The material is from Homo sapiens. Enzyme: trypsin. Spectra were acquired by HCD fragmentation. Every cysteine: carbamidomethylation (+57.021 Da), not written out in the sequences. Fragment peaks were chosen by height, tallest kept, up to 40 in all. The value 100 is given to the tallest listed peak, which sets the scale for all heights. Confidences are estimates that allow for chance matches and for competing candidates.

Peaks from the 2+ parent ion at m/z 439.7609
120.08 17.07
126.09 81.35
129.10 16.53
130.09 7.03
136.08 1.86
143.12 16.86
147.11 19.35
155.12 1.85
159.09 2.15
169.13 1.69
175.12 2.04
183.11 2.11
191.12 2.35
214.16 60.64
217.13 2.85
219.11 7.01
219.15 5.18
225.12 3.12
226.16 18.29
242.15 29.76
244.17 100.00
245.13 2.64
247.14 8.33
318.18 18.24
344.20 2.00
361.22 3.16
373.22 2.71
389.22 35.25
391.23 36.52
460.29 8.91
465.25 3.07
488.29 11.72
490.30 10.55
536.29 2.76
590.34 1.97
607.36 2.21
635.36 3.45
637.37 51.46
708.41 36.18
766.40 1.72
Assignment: [+42.0106]-KAFVFPK
P(correct): 0.99
Elemental formula: C45H67N9O9
Theoretical neutral mass: 877.5062 Da
Precursor mass error: +1.2 ppm
Taxon: Homo sapiens
Order taken from the database: none
What each peak is:
y1 +K: 147.11
y2 +P: 244.17
y3 +F: 391.23
y4 +V: 490.30
y5 +F: 637.37
y6 +A: 708.41
b2 +[+42.0106]-KA: 242.15
b3 +F: 389.22
b4 +V: 488.29
b5 +F: 635.36
b5++: 318.18
y1-H2O: 129.10
y1-NH3: 130.09
y2-H2O: 226.16
y3-H2O: 373.22
b2-NH3: 225.12
a1: 143.12
a2: 214.16
a3: 361.22
a4: 460.29
a5: 607.36
int(AF-CO): 191.12
int(FP-CO): 217.13
int(AF): 219.11
int(FV-CO): 219.15
int(FP): 245.13
int(FV): 247.14
int(VFP): 344.20
int(AFVF): 465.25
F immonium: 120.08